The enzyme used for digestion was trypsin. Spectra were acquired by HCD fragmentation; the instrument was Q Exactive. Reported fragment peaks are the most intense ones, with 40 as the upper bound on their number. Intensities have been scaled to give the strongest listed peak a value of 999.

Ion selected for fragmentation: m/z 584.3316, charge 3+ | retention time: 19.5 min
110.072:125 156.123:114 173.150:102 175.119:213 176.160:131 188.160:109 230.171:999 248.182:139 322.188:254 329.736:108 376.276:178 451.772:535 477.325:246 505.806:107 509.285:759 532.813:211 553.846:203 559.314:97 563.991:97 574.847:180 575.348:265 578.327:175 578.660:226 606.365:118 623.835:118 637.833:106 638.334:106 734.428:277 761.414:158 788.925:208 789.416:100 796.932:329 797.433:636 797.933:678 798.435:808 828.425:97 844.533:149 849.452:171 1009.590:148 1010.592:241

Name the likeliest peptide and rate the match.
(+229.16)-AK(+229.16)EDDQETK(+229.16)
Chance of being right: 99%

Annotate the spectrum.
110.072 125 none
156.123 114 none
173.150 102 none
175.119 213 none
176.160 131 none
188.160 109 none
230.171 999 whole tag
248.182 139 none
322.188 254 none
329.736 108 b2++
376.276 178 y1
451.772 535 b4++
477.325 246 y2
505.806 107 none
509.285 759 b5++
532.813 211 none
553.846 203 none
559.314 97 none
563.991 97 none
574.847 180 none
575.348 265 none
578.327 175 parent-H2O+++
578.660 226 parent-NH3+++
606.365 118 y3
623.835 118 none
637.833 106 b7++
638.334 106 b7++ M+1
734.428 277 y4
761.414 158 none
788.925 208 none
789.416 100 none
796.932 329 none
797.433 636 none
797.933 678 none
798.435 808 none
828.425 97 none
844.533 149 none
849.452 171 y5
1009.590 148 none
1010.592 241 none

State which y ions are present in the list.
y1, y2, y3, y4 and y5.